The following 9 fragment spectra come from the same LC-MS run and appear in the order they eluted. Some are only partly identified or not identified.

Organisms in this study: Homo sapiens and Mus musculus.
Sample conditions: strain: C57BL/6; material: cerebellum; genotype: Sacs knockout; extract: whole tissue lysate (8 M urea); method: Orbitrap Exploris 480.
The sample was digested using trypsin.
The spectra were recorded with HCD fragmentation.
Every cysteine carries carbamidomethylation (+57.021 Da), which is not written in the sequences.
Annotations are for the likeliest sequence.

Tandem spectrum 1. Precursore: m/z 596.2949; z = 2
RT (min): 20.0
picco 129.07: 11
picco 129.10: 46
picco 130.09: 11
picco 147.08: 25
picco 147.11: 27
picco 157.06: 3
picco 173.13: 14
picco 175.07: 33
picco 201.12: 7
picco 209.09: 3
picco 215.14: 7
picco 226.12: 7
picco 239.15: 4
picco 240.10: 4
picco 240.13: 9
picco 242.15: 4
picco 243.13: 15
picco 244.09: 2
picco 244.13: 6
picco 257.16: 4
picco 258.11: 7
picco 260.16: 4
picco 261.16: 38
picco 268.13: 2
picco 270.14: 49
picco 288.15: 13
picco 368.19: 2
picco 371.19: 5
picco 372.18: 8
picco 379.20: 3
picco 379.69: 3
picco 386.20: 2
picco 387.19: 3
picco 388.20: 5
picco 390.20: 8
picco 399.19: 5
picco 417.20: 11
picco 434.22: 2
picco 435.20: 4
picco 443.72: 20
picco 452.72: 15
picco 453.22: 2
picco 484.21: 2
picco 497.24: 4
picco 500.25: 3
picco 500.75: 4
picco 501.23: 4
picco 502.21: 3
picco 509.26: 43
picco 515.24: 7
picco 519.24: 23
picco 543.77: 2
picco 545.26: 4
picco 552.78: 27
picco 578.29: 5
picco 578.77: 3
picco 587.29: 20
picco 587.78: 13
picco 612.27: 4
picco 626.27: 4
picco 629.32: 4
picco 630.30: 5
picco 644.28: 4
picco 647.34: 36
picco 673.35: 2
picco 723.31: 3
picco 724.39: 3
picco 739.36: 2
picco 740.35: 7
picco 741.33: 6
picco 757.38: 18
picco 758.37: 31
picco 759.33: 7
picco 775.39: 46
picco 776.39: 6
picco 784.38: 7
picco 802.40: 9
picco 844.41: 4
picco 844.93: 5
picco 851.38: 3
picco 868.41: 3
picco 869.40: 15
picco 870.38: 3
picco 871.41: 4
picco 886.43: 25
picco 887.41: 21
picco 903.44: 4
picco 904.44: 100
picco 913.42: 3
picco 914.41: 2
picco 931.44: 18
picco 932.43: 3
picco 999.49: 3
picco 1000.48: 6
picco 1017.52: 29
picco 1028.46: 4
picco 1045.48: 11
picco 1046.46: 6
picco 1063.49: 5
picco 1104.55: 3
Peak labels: 147.11 is y1, 261.16 is y2, 390.20 is y3, 519.24 is y4, 647.34 is y5, 775.39 is y6, 388.20 is y6++, 904.44 is y7, 452.72 is y7++, 1017.52 is y8, 509.26 is y8++, 1104.55 is y9, 552.78 is y9++, 175.07 is b2, 288.15 is b3, 417.20 is b4, 545.26 is b5, 673.35 is b6, 931.44 is b8, 1045.48 is b9, 129.10 is y1-H2O, 130.09 is y1-NH3, 244.13 is y2-NH3, 372.18 is y3-H2O, 501.23 is y4-H2O, 502.21 is y4-NH3, 757.38 is y6-H2O, 758.37 is y6-NH3, 379.20 is y6-H2O++, 379.69 is y6-NH3++, 886.43 is y7-H2O, 887.41 is y7-NH3, 443.72 is y7-H2O++, 500.75 is y8-NH3++, 543.77 is y9-H2O++, 157.06 is b2-H2O, 270.14 is b3-H2O, 399.19 is b4-H2O, 784.38 is b7-H2O, 913.42 is b8-H2O, 914.41 is b8-NH3, 1028.46 is b9-NH3, 147.08 is a2, 260.16 is a3, 903.44 is a8, 587.29 is precursor-H2O++, 587.78 is precursor-NH3++, 173.13 is internal-SI-CO, 201.12 is internal-SI, 215.14 is internal-IE-CO, 240.10 is internal-EQ-H2O, 243.13 is internal-IE, 244.09 is internal-EN, 257.16 is internal-QK, 258.11 is internal-EQ, 371.19 is internal-IEQ, 386.20 is internal-EQK, 387.19 is internal-KEE, 515.24 is internal-EQKE
Potential peptides:
1. SSIEQKEENK	0.99
Error: -2.2 ppm | Observed mass: 1190.575 Da | Residues whose order the peaks leave open: none

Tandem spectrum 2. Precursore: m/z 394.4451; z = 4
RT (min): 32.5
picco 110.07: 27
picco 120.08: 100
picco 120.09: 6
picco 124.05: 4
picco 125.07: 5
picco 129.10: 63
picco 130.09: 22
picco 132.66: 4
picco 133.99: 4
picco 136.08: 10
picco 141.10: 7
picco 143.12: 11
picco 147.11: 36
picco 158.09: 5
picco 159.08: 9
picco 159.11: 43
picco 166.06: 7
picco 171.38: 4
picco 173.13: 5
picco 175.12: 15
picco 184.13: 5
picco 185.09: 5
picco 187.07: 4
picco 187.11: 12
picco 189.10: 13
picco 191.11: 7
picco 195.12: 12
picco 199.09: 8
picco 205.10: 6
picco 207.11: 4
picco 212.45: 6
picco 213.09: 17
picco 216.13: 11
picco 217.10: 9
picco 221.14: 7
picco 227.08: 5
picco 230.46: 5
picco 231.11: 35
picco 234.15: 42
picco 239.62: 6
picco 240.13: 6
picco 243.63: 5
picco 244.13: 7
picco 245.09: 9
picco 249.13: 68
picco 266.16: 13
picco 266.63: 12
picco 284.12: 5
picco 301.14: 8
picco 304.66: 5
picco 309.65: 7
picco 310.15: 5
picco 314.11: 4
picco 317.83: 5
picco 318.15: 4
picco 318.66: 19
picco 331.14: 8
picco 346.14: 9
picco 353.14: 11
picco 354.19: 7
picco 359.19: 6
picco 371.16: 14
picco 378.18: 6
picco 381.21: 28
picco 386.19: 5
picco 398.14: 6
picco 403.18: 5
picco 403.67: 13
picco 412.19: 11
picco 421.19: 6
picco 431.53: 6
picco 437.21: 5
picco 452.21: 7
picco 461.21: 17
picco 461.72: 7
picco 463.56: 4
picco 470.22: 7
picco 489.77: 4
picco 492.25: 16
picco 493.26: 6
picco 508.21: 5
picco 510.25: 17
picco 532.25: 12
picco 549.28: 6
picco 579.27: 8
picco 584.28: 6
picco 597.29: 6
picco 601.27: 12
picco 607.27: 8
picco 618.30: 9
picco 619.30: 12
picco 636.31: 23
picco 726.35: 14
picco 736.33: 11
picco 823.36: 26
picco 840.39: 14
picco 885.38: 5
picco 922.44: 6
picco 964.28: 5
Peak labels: 147.11 is y1, 234.15 is y2, 381.21 is y3, 191.11 is y3++, 510.25 is y4, 579.27 is y5, 726.35 is y6, 840.39 is y7, 266.16 is b2, 239.62 is b4++, 549.28 is b5, 636.31 is b6, 318.66 is b6++, 129.10 is y1-H2O, 130.09 is y1-NH3, 216.13 is y2-H2O, 492.25 is y4-H2O, 823.36 is y7-NH3, 412.19 is y7-NH3++, 922.44 is y8-NH3, 461.72 is y8-NH3++, 249.13 is b2-NH3, 125.07 is b2-NH3++, 461.21 is b4-NH3, 231.11 is b4-NH3++, 532.25 is b5-NH3, 266.63 is b5-NH3++, 618.30 is b6-H2O, 309.65 is b6-H2O++, 310.15 is b6-NH3++, 359.19 is b7-H2O++, 159.08 is internal-AS, 159.11 is internal-SV-CO, 185.09 is internal-PD-CO, 187.07 is internal-DA, 187.11 is internal-SV, 189.10 is internal-FS[-18.0106]-CO, 199.09 is internal-FS[-18.0106]-H2O, 213.09 is internal-PD, 217.10 is internal-FS[-18.0106], 284.12 is internal-PDA, 331.14 is internal-NFS[-18.0106], 346.14 is internal-FS[-18.0106]E, 371.16 is internal-PDAS, 110.07 is immonium H, 120.08 is immonium F
Potential peptides:
1. KHPDASVNFS[-18.0106]EFSK	0.70
Observed mass: 1573.751 Da

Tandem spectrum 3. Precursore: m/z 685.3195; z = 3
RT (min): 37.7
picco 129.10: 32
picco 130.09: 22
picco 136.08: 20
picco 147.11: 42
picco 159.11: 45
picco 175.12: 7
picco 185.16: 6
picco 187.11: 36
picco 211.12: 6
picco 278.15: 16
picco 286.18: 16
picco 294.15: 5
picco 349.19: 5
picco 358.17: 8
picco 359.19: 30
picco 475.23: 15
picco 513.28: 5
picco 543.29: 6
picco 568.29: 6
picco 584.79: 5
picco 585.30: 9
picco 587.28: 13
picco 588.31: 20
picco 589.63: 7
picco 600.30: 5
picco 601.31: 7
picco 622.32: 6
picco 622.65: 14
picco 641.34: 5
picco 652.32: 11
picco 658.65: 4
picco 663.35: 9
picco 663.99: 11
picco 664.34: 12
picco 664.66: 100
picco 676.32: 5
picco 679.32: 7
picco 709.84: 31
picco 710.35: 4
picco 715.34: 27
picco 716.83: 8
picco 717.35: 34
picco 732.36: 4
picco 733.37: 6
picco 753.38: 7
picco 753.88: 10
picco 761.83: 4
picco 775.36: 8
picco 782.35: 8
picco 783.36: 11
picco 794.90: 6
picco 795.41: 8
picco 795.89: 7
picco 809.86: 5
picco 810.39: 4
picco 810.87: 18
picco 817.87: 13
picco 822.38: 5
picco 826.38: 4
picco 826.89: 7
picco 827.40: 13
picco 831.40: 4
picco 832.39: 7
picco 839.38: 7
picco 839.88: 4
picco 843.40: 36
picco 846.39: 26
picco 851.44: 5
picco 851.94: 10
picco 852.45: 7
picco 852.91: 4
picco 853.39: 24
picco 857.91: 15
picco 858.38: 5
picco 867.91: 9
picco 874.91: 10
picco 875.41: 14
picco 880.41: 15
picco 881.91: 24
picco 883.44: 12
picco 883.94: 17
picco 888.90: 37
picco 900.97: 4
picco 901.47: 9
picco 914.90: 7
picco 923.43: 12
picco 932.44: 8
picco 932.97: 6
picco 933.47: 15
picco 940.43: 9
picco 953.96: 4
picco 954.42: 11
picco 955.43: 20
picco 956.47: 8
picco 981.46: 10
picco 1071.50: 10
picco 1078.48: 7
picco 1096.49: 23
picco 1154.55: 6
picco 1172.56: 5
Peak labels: 147.11 is y1, 278.15 is y2, 349.19 is y3, 513.28 is b9++, 652.32 is b11++, 709.84 is b12++, 783.36 is b13++, 853.39 is b15++, 888.90 is b16++, 954.42 is b17++, 129.10 is y1-H2O, 130.09 is y1-NH3, 211.12 is b2-NH3, 851.44 is b8-H2O, 809.86 is b14-H2O++, 663.99 is precursor-CH4SO+++, 679.32 is precursor-H2O+++, 136.08 is immonium Y
Potential peptides:
1. ARLAEQAERYDDM[+15.9949]AS[-18.0106]AMK	0.35
Observed mass: 2052.937 Da

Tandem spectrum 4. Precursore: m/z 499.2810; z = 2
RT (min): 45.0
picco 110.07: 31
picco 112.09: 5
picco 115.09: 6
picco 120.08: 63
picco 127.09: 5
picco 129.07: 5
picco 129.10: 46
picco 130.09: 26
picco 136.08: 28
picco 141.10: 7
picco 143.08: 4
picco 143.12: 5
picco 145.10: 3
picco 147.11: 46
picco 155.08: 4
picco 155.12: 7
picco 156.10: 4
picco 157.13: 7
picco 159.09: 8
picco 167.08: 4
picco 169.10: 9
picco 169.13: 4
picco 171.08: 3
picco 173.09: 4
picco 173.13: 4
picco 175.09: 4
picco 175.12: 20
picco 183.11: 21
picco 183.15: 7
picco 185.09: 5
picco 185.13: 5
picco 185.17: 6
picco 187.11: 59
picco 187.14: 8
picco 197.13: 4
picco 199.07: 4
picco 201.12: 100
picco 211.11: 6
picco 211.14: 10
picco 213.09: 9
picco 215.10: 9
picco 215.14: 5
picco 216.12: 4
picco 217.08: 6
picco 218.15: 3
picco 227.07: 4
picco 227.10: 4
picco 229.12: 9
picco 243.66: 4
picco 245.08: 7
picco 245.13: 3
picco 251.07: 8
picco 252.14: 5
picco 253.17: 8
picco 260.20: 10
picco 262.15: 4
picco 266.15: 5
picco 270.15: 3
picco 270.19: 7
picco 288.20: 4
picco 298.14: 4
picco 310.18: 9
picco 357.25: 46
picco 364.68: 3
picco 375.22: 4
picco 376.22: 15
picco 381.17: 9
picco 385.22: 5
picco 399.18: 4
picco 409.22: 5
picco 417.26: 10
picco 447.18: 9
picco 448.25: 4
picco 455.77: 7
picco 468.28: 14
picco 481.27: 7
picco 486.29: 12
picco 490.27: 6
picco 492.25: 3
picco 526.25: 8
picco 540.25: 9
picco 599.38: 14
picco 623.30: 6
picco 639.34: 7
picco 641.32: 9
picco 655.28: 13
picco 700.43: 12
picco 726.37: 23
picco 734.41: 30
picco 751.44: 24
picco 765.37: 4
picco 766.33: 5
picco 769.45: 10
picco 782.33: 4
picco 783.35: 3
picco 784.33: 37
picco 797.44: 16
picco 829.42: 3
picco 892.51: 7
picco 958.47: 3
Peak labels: 147.11 is y1, 260.20 is y2, 357.25 is y3, 486.29 is y4, 599.38 is y5, 700.43 is y6, 769.45 is y7, 385.22 is y7++, 229.12 is b2, 298.14 is b3, 399.18 is b4, 641.32 is b6, 129.10 is y1-H2O, 130.09 is y1-NH3, 468.28 is y4-H2O, 751.44 is y7-H2O, 376.22 is y7-H2O++, 211.11 is b2-H2O, 381.17 is b4-H2O, 623.30 is b6-H2O, 201.12 is a2, 270.15 is a3, 490.27 is precursor-H2O++
Potential peptides:
1. DLS[-18.0106]TIEPLK	0.60
2. DIS[-18.0106]TLEPLK	0.25
The sequence fits with Ile and with Leu.
Observed mass: 996.547 Da

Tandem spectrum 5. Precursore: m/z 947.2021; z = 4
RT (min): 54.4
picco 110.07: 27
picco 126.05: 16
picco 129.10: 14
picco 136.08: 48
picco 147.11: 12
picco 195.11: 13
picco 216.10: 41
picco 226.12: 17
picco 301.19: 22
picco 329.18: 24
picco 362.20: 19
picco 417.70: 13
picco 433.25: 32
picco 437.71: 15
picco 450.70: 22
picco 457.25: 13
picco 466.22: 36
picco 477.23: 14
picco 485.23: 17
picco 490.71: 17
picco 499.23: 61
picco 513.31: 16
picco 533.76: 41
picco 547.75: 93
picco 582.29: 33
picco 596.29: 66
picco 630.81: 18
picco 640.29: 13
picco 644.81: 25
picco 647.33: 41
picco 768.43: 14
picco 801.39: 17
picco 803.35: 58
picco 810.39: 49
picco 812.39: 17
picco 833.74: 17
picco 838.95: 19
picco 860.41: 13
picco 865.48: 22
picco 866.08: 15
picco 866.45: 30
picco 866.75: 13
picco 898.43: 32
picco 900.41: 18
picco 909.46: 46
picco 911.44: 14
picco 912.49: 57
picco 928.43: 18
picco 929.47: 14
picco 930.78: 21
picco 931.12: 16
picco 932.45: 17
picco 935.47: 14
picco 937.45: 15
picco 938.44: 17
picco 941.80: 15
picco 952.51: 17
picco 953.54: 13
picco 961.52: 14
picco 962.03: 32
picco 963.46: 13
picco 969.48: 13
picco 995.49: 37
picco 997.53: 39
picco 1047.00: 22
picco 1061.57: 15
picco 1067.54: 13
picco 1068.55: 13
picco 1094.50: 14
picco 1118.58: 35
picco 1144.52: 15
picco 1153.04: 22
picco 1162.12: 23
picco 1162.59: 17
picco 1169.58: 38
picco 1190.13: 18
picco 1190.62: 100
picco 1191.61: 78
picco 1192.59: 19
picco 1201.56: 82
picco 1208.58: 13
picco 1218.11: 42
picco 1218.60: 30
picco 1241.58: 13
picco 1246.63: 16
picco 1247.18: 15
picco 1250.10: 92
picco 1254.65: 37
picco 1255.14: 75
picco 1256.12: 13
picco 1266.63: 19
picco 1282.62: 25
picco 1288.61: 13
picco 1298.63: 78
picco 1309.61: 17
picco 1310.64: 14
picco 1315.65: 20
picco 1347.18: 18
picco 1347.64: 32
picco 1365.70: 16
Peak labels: none
Potential peptides: no confident match
Observed mass: 3784.779 Da

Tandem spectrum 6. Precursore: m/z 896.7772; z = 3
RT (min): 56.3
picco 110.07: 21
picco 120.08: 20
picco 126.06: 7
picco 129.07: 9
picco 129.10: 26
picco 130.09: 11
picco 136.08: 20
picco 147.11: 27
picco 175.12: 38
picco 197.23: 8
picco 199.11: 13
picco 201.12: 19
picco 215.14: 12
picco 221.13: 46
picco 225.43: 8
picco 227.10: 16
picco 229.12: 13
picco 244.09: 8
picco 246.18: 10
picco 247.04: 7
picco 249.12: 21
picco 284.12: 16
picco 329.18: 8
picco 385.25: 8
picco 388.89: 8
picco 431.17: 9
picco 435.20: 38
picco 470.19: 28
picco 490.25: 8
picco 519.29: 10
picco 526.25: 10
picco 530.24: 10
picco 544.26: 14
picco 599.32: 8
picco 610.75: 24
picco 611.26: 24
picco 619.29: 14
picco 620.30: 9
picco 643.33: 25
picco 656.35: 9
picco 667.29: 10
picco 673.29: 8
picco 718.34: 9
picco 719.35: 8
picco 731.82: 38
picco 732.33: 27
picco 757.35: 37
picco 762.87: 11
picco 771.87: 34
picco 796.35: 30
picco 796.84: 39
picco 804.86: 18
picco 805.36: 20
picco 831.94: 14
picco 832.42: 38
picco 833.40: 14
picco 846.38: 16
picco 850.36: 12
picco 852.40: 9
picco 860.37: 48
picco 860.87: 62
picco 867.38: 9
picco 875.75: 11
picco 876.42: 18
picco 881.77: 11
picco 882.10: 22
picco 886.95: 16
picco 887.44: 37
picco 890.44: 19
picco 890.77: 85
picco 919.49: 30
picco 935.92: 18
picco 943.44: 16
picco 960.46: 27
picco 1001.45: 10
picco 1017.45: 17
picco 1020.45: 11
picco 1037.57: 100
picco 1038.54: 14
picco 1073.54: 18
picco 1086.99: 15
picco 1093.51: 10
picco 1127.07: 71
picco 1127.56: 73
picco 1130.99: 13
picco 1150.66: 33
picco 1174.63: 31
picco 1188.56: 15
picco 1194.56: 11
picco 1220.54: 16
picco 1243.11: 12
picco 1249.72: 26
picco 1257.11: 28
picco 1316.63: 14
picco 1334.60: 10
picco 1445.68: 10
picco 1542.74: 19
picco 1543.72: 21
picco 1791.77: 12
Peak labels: 175.12 is y1, 435.20 is y3, 850.36 is y6, 1220.54 is y9, 757.35 is y12++, 935.92 is y15++, 1017.45 is y16++, 385.25 is b4, 1174.63 is b10, 656.35 is b11++, 919.49 is b16++, 1127.07 is b19++, 1257.11 is b21++, 1086.99 is y17-NH3++, 890.44 is precursor-H2O+++, 890.77 is precursor-NH3+++, 110.07 is immonium H, 136.08 is immonium Y
Potential peptides:
1. GLLTIRYPMEHGVVRDWNDMER via the M+1 peak	0.90
Observed mass: 2687.310 Da (M+1 peak) | Residues whose order the peaks leave open: G1-T4, I5-R6, P8-E10, G12-V13, V14-D16, W17-D19, M20-E21

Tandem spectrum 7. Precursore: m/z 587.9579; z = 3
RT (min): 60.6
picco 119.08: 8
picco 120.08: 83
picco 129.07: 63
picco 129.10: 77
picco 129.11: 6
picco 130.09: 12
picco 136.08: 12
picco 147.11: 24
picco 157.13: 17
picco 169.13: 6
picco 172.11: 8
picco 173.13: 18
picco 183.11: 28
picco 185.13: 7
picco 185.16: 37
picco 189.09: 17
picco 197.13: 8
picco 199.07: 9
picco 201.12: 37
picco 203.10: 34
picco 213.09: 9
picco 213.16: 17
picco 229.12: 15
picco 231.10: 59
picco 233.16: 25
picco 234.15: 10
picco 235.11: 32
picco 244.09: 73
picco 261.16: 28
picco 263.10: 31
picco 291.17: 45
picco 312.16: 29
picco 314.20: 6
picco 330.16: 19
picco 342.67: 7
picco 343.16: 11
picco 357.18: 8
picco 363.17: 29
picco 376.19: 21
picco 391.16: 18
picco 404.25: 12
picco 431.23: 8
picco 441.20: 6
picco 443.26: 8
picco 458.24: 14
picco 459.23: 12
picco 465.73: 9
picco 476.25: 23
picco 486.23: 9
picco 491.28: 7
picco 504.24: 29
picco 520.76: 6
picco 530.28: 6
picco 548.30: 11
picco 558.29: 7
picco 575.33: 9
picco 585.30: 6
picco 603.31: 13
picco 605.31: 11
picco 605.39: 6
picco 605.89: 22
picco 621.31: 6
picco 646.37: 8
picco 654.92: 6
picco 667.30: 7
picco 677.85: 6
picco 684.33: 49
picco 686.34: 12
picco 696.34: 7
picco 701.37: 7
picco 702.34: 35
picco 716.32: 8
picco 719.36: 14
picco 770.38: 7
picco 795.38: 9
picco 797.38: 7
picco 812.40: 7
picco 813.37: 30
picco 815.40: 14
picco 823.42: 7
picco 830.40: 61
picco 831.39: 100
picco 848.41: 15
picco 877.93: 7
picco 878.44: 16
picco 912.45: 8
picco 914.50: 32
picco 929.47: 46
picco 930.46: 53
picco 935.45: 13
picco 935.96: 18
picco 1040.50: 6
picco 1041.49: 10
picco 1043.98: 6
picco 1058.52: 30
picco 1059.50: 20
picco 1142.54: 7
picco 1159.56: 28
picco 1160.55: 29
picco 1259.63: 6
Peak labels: none
Potential peptides: no reliable match
Observed mass: 1760.852 Da

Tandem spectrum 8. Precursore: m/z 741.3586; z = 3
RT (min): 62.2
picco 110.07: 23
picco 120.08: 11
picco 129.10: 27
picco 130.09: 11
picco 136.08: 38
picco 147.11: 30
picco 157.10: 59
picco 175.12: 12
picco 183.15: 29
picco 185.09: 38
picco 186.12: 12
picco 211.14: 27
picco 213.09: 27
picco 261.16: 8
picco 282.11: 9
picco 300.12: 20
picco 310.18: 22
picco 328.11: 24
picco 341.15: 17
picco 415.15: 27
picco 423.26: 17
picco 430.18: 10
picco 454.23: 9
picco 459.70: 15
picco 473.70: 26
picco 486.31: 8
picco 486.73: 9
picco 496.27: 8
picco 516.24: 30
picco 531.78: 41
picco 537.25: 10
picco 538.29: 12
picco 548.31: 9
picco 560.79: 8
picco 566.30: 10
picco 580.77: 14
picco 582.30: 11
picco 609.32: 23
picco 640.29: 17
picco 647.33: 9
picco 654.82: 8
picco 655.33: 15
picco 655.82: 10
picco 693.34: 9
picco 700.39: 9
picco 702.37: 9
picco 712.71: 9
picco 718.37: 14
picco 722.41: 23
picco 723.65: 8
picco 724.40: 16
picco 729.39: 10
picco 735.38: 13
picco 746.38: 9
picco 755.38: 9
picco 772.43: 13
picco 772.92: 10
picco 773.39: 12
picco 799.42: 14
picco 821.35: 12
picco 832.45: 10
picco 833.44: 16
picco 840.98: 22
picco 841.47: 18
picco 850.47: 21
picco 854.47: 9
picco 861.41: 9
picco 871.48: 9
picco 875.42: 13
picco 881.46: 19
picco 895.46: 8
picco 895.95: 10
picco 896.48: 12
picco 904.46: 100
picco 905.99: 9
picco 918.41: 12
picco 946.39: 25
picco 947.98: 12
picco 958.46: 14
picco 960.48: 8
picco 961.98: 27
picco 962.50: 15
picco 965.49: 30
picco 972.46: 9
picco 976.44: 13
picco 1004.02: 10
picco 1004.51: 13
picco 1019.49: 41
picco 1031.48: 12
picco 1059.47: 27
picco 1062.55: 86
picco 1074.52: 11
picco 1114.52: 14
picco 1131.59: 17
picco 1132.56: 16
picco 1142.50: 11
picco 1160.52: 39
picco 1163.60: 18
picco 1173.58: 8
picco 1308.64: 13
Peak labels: 147.11 is y1, 310.18 is y2, 423.26 is y3, 538.29 is y4, 609.32 is y5, 722.41 is y6, 850.47 is y7, 965.49 is y8, 1062.55 is y9, 531.78 is y9++, 1163.60 is y10, 582.30 is y10++, 904.46 is y15++, 961.98 is y16++, 1019.49 is y17++, 185.09 is b2, 300.12 is b3, 415.15 is b4, 946.39 is b8, 473.70 is b8++, 1059.47 is b9, 1160.52 is b10, 580.77 is b10++, 129.10 is y1-H2O, 130.09 is y1-NH3, 832.45 is y7-H2O, 833.44 is y7-NH3, 895.46 is y15-H2O++, 895.95 is y15-NH3++, 282.11 is b3-H2O, 1142.50 is b10-H2O, 157.10 is a2, 1031.48 is a9, 213.09 is internal-PD, 328.11 is internal-PDD, 341.15 is internal-PDQ, 640.29 is internal-PDQLAD, 746.38 is internal-PS[+27.9949]RYIT, 136.08 is immonium Y
Potential peptides:
1. SPDDPS[+27.9949]RYITPDQLADLYK	0.75
2. SPDDPSRYIT[+27.9949]PDQLADLYK	0.05
Positional isomers that this scan does not fully resolve.
Source protein: Alpha-enolase (Eno1, P17182) | Observed mass: 2221.054 Da

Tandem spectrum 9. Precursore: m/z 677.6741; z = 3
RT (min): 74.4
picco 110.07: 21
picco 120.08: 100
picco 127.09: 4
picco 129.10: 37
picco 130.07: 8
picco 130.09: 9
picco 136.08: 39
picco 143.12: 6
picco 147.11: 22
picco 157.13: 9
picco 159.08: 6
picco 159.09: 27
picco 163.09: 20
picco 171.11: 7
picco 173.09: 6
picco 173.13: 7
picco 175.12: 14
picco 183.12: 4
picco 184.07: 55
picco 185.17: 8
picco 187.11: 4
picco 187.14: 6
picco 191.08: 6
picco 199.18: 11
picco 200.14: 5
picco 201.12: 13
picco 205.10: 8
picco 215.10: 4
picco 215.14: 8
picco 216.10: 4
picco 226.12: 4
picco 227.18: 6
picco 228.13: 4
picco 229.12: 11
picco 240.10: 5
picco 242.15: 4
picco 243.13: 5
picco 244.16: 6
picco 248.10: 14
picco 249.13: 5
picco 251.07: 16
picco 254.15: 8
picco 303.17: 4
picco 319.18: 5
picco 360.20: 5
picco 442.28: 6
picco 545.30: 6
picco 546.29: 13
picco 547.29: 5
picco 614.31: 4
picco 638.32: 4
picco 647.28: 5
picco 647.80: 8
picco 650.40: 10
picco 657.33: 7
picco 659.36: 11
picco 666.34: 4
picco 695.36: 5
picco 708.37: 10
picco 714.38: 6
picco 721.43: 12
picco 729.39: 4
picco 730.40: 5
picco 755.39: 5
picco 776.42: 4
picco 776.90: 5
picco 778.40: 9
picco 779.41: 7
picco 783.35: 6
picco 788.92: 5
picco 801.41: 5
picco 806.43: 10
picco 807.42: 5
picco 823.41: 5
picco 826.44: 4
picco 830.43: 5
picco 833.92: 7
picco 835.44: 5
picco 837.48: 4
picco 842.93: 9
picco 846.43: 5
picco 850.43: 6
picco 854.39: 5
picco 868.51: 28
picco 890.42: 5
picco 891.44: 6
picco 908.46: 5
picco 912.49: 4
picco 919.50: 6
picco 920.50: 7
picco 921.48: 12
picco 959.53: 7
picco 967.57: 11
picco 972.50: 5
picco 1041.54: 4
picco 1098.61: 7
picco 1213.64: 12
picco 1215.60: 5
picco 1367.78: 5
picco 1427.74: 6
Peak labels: 147.11 is y1, 650.40 is y5, 721.43 is y6, 868.51 is y7, 967.57 is y8, 1098.61 is y9, 1213.64 is y10, 1427.74 is y12, 714.38 is y12++, 778.40 is y13++, 842.93 is y14++, 614.31 is y16+++, 191.08 is b1, 248.10 is b2, 129.10 is y1-H2O, 130.09 is y1-NH3, 200.14 is y3-NH3++, 833.92 is y14-H2O++, 163.09 is a1, 319.18 is a3, 120.08 is immonium F
Potential peptides:
1. [+43.0058]-FGVEQDVDMVFASFIRK	0.85
Error: +3.6 ppm | Observed mass: 2030.000 Da | Residues whose order the peaks leave open: D6-V7, S13-R16